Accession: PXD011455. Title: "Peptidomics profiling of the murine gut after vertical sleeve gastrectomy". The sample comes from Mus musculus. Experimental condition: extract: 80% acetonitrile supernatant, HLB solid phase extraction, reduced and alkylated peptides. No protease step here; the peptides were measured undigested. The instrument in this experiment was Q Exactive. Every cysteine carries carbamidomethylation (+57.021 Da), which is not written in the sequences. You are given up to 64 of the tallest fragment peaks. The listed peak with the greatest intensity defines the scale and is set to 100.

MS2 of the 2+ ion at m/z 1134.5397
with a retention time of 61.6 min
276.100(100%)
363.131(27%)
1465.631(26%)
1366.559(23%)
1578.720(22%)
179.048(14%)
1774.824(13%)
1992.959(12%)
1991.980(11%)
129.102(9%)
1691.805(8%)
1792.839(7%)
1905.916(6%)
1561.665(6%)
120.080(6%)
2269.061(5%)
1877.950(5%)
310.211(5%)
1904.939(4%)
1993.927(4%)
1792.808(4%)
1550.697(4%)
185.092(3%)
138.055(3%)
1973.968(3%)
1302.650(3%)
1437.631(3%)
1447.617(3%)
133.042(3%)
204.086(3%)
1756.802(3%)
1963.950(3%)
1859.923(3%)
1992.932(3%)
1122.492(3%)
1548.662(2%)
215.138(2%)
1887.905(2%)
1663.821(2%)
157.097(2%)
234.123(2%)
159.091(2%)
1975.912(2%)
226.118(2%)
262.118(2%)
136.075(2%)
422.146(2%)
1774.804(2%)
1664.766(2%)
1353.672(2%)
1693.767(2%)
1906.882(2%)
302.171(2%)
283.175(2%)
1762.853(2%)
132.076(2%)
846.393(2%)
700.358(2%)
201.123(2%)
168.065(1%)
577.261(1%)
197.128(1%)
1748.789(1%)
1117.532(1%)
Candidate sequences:
1. NFCSQETVREDVLLTLSPC | 99%
Modified residues: only the fixed ones | Monoisotopic mass: 2267.0562 Da | Error: +3.8 ppm | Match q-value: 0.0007 | From protein: Pancreatic triacylglycerol lipase (Pnlip, Q6P8U6) | Protein positions: 447-465 | Species: Mus musculus
Peak annotations: 120.08 [immonium F] | 133.04 [immonium C(cam)] | 157.10 [int. SP-CO] | 179.05 [y1+] | 185.09 [int. SP] | 197.13 [int. LT-H2O] | 201.12 [int. TV] | 215.14 [int. LT] | 234.12 [a2+] | 262.12 [b2+] | 276.10 [y2+] | 302.17 [int. TLS] | 363.13 [y3+] | 422.15 [b3+] | 577.26 [y5+] | 846.39 [b14++] | 1122.49 [b9+] | 1302.65 [y11+] | 1366.56 [b11+] | 1437.63 [a12+] | 1447.62 [b12-H2O+] | 1465.63 [b12+] | 1561.67 [b13-NH3+] | 1578.72 [b13+] | 1691.81 [b14+] | 1774.82 [b15-H2O+] | 1792.84 [b15+] | 1887.91 [b16-H2O+] | 1905.92 [b16+] | 1975.91 [b17-NH3+] | 1992.96 [b17+]